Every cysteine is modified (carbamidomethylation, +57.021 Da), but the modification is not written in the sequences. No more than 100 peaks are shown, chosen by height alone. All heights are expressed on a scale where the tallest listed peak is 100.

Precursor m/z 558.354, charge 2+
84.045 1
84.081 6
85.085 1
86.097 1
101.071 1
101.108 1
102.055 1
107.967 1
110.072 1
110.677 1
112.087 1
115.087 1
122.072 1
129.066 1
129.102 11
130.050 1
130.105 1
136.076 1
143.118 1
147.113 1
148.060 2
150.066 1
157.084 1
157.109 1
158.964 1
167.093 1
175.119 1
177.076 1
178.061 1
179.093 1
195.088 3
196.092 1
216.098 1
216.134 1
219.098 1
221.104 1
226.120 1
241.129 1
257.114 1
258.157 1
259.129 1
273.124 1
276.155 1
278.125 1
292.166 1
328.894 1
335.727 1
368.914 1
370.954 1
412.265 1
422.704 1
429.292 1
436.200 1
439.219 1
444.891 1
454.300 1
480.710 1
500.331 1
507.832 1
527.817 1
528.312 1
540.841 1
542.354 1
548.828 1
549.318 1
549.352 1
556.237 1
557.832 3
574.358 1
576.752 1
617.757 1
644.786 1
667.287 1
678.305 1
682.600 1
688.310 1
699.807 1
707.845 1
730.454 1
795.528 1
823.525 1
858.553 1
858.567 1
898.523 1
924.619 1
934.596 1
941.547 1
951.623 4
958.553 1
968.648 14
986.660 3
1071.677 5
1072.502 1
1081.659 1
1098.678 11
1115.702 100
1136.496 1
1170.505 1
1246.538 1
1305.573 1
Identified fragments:
1115.702	p
968.648	b8
84.081	K-NH3 immonium
951.623	b8-NH3
148.060	y1
276.155	y2
102.055	E immonium
130.050	y1-H2O
858.553	y7
84.045	E-H2O immonium
241.129	b2-NH3
86.097	L/I immonium
549.352	p-H2O²⁺
85.085	K-NH3 immonium M+1
823.525	b7-NH3
574.358	y5
101.108	K immonium
259.129	y2-NH3
335.727	b5²⁺
542.354	b4
112.087	R-NH3 immonium
258.157	b2
507.832	y8²⁺
730.454	y6
412.265	b7-NH3²⁺
Candidate sequences:
  TRKRKGLKE (confidence 0.90)
Modified residues: none | Molecular formula: C47H90N18O13 | Share of listed intensity explained: 68% | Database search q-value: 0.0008 | Source protein: Elongation factor 2 (EEF2, P13639) | Residues: 838-846 | Stretches of unproven order: G6-L7

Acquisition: Organism: Homo sapiens. Sample details: strain: HEK 293T cells (expression host); material: purified recombinant Sgk3 protein; extract: GluC digest. Digestion enzyme: Glu-C. Instrument for these spectra: Q Exactive. The software merged each recognised isotope cluster into one peak at charge 1.